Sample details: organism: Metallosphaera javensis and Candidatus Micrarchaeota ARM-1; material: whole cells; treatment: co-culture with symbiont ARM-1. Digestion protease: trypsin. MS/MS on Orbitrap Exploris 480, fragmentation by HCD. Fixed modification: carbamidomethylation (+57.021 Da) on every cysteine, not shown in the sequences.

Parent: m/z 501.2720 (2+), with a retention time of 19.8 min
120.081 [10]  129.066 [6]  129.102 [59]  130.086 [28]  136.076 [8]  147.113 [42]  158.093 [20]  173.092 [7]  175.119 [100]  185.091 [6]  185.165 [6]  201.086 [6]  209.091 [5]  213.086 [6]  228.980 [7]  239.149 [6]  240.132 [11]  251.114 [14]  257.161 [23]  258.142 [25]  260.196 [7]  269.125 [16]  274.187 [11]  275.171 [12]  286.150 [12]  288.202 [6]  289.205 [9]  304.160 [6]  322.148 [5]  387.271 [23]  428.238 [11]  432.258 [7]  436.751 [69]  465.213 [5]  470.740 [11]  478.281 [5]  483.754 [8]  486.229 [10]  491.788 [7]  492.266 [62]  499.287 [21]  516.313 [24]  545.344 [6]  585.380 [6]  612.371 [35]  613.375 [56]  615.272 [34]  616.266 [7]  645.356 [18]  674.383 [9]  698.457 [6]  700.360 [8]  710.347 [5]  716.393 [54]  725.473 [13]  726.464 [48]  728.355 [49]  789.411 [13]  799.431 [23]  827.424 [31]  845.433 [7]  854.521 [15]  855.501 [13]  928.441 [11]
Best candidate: ERAEELVR
How sure: 99%
Modifications: none
Chemical formula: C41H72N14O15
Calculated monoisotopic mass: 1000.5302 Da
Share of listed intensity explained: 53%
Backbone bonds with an ion: 7 of 7
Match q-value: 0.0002
Assigned peaks:
mz,ion
175.119,y(1)
436.751,y(7)++
492.266,precursor-H2O++
716.393,y(6)
728.355,b(6)
615.272,b(5)
827.424,b(7)
516.313,y(4)
799.431,a(7)
387.271,y(3)
257.161,y(2)-NH3
499.287,y(4)-NH3
158.093,y(1)-NH3
645.356,y(5)
269.125,b(2)-NH3
286.150,b(2)
274.187,y(2)
428.238,y(7)-NH3++
486.229,b(4)
700.360,a(6)
173.092,int. AE-CO
201.086,int. AE
710.347,b(6)-H2O